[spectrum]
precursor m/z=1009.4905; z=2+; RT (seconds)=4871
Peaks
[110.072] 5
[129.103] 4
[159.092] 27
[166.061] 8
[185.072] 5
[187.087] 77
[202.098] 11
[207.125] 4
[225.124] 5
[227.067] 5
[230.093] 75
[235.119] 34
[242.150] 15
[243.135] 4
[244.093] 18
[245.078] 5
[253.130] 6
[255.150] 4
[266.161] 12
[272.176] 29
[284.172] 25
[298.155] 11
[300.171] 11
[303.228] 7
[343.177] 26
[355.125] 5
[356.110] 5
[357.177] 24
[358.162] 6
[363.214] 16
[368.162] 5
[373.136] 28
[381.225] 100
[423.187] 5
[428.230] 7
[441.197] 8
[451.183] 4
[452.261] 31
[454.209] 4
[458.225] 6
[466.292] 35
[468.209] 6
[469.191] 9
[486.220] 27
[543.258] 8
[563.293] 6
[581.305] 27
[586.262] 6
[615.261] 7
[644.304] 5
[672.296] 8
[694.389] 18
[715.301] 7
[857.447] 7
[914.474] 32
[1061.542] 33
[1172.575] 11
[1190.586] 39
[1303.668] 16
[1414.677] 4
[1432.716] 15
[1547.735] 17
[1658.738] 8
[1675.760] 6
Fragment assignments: 284.172 y2, 381.225 y3, 452.261 y4, 581.305 y5, 694.389 y6, 857.447 y7, 914.474 y8, 1061.542 y9, 1190.586 y10, 1303.668 y11, 1432.716 y12, 1547.735 y13, 230.093 b1, 343.177 b2, 586.262 b4, 715.301 b5, 129.103 y1-H2O, 266.161 y2-H2O, 363.214 y3-H2O, 563.293 y5-H2O, 1172.575 y10-H2O, 454.209 b3-NH3, 202.098 a1, 207.125 int. PH-CO, 225.124 int. EI-H2O, 227.067 int. DE-H2O, 235.119 int. PH, 242.150 int. IQ, 243.135 int. EI, 244.093 int. QD, 245.078 int. DE, 355.125 int. QDE-H2O, 357.177 int. IQD, 358.162 int. DEI, 368.162 int. FGY, 373.136 int. QDE, 486.220 int. IQDE, 110.072 imm(H), 159.092 imm(W)
Proposed sequence: [Carbamyl]-WIQDEIEFGYIEAPHK (prob. 0.99)
Formula: C94H132N22O28 | Stretches of unproven order: H15-K16

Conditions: Origin (species): Homo sapiens. Conditions of this sample: clinical group: histologically normal; time: adult; material: spinal cord; extract: basic reversed-phase peptide fractionation; method: basic reversed-phase fractionation, LTQ Orbitrap Elite; fraction: 11. The proteins had been digested by trypsin. Fragmentation used: HCD.